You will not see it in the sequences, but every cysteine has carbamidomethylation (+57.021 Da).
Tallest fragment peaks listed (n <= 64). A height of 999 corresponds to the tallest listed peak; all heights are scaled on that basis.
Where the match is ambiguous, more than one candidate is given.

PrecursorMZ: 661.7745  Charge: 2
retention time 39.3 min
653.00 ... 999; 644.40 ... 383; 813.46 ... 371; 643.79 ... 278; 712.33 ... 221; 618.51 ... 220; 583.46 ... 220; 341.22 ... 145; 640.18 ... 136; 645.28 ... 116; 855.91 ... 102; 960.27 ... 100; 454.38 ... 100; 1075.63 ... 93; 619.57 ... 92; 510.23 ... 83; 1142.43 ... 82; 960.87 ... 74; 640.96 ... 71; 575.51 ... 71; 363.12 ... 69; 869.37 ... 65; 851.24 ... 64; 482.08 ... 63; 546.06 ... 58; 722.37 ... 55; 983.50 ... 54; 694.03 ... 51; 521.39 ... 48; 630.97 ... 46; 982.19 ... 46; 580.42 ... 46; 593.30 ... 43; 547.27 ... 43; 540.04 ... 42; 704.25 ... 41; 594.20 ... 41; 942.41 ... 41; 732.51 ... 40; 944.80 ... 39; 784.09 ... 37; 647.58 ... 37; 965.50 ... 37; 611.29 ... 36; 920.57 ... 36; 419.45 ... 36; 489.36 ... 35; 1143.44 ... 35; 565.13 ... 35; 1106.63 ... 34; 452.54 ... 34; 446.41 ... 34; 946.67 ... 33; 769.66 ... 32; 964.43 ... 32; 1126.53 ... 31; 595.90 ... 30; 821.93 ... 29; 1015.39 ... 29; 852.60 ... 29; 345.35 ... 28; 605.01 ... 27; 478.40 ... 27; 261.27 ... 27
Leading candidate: CSDFTEEICR[Label:13C(6)], secure
Mods: a heavy SILAC label on R10; Precursor mass error: -2.2 ppm; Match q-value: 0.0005; Protein: Isocitrate dehydrogenase [NAD] subunit alpha, mitochondrial (Idh3a, Q9D6R2); Position in protein: 351-360; Species: Mus musculus; Precursor neutral mass: 1321.534 Da; Stretches of unproven order: C1-S2
Fragment matches: 653.00 (precursor-H2O++) | 813.46 (y6+) | 712.33 (y5+) | 583.46 (y4+) | 341.22 (y2+) | 960.27 (y7+) | 454.38 (y3+) | 1075.63 (y8+) | 510.23 (b4+) | 1142.43 (b9+) | 363.12 (b3+) | 869.37 (b7+) | 722.37 (b6-H2O+) | 593.30 (b5-H2O+) | 942.41 (y7-H2O+) | 611.29 (b5+) | 1143.44 (b9+ M+1) | 964.43 (b8-H2O+)

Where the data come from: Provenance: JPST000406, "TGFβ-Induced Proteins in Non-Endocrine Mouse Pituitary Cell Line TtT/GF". Derived from Mus musculus. Experimental condition: strain: TtT/GF; material: cultured cells; silac mix: vehicle (light) and TGFβ (heavy); fraction: fraction 2. The proteins underwent trypsin digestion. For these measurements the instrument was LTQ Orbitrap. Fragment m/z values are accurate only to about 0.5.